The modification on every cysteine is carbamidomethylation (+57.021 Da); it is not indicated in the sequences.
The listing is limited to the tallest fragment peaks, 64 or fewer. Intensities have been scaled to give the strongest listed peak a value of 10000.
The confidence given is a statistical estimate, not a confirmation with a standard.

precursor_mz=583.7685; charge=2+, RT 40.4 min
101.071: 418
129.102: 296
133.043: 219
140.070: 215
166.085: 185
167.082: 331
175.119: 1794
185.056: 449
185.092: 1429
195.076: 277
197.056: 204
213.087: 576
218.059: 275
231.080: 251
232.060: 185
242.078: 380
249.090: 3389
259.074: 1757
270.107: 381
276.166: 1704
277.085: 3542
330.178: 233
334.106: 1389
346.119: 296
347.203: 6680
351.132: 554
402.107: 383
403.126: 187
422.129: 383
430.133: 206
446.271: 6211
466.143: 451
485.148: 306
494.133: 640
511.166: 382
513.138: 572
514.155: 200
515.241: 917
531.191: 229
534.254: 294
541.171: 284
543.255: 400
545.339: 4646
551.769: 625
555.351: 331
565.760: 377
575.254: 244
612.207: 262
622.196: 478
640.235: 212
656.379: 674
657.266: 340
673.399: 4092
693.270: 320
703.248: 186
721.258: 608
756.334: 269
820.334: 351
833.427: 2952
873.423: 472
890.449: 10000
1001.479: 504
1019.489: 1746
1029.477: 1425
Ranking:
* M[Oxidation]EGCQVVATR (high)
Calculated monoisotopic mass: 1165.5220 Da | Explained intensity: 82% | Precursor neutral mass: 1165.522 Da | Order not fixed by the main ion series: none
What each peak is:
y1: 175.12
y2: 276.17
y3: 347.20
y4: 446.27
y5: 545.34
y6: 673.40
y7: 833.43
y8: 890.45
y9: 1019.49
b2: 277.09
b3: 334.11
b4: 494.13
b5: 622.20
b6: 721.26
b7: 820.33
y3-NH3: 330.18
y8-NH3: 873.42
y9-H2O: 1001.48
b2-CH4SO: 213.09
b2-H2O: 259.07
b3-CH4SO: 270.11
b6-CH4SO: 657.27
b6-H2O: 703.25
b7-CH4SO: 756.33
a2: 249.09
a4: 466.14
a6: 693.27
parent-CH4SO 2+: 551.77
parent-NH3 2+: 575.25
internal-GC: 218.06
internal-GCQ: 346.12
Q immonium: 101.07
C(cam) immonium: 133.04

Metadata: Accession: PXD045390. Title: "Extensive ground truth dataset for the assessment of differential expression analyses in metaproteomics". Protein digestion was performed with trypsin. Measured on Orbitrap Exploris 480 (HCD).